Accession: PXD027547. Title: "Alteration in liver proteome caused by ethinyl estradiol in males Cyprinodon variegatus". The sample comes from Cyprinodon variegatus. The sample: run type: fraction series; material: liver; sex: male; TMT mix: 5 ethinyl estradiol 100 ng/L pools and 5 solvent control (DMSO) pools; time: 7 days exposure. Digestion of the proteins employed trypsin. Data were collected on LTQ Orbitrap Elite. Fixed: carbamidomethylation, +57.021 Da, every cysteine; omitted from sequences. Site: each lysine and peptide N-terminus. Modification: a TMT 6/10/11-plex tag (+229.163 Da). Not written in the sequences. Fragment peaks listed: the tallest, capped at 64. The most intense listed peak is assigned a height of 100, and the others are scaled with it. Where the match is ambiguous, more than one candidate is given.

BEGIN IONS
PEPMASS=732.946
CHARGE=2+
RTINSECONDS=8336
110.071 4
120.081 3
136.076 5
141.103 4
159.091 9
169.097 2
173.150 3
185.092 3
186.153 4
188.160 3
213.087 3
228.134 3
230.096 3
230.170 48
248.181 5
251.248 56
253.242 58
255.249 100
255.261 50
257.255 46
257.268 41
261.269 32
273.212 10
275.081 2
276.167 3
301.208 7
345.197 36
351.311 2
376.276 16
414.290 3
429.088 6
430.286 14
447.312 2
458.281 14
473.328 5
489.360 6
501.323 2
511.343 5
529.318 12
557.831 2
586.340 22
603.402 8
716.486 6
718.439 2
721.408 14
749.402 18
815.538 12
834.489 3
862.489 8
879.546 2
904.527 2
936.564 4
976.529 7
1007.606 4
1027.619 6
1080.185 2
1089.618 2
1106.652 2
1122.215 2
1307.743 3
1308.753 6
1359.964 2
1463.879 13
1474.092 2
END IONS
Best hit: DLAGYLNLK
Certainty: high, 99%
Lower-ranked matches: none
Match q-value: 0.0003 | Protein match: Transmembrane protein 214 (A0A3Q2DH80) | Location: 134-142 | Neutral mass: 1463.877 Da
Fragment ions: 136.076 (imm(Y)), 230.170 (intact tag), 345.197 (b1), 376.276 (y1), 430.286 (a2), 458.281 (b2), 489.360 (y2), 501.323 (a3), 529.318 (b3), 586.340 (b4), 603.402 (y3), 716.486 (y4), 721.408 (a5), 749.402 (b5), 834.489 (a6), 862.489 (b6), 879.546 (y5), 936.564 (y6), 976.529 (b7), 1007.606 (y7), 1089.618 (b8)